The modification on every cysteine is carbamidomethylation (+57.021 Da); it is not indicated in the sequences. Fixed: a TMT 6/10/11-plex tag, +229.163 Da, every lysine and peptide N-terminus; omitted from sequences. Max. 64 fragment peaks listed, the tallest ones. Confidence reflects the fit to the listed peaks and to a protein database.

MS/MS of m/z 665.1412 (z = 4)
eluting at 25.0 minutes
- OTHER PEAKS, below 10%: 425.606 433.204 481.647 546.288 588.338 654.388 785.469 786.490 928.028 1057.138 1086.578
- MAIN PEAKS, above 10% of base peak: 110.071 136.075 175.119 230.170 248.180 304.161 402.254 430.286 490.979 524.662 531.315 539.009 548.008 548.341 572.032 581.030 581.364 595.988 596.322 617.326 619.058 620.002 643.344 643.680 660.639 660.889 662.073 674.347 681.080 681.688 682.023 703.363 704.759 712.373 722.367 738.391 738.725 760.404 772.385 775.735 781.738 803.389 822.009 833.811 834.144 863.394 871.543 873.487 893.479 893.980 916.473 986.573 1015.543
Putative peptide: TKDNKPVTAVIEGALEER (prob. 99%)
Modified residues: only the fixed ones | Explained intensity: 54% | Cleavages seen: 13 of 17 | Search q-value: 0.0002 | Source protein: Survival factor 1 (CTHT_0031420, G0S4L4) | Species: Chaetomium thermophilum | Measured neutral mass: 2656.536 Da
Peaks accounted for: [(175.119, "y1+"), (230.170, "whole tag"), (304.161, "y2+"), (402.254, "b3++"), (425.606, "b5+++"), (433.204, "y3+"), (490.979, "b7+++"), (524.662, "b8+++"), (546.288, "y4+"), (548.341, "b9+++"), (581.364, "b10+++"), (617.326, "y5+"), (619.058, "b11+++"), (660.639, "precursor-H2O++++"), (660.889, "precursor-NH3++++"), (662.073, "b12+++"), (674.347, "y6+"), (681.080, "b13+++"), (704.759, "b14+++"), (785.469, "b16+++"), (786.490, "b8++"), (803.389, "y7+"), (822.009, "b9++"), (871.543, "b10++"), (916.473, "y8+"), (928.028, "y15++"), (1015.543, "y9+"), (1086.578, "y10+")]

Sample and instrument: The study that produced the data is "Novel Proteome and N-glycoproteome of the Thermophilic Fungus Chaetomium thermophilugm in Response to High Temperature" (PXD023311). The sample material stems from Thermochaetoides thermophila. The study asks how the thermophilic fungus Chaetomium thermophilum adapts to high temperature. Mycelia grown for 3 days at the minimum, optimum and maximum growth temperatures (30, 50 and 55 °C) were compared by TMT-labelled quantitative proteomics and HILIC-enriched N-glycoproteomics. The sample: strain: CGMCC 3.17990; material: mycelium; medium: CCM medium; time: 3 days growth; temperature: 30, 50 and 55 °C mixed in one TMT set; fraction: 3. The proteins underwent trypsin digestion. Fragment spectra were generated by HCD and measured on Q Exactive Plus.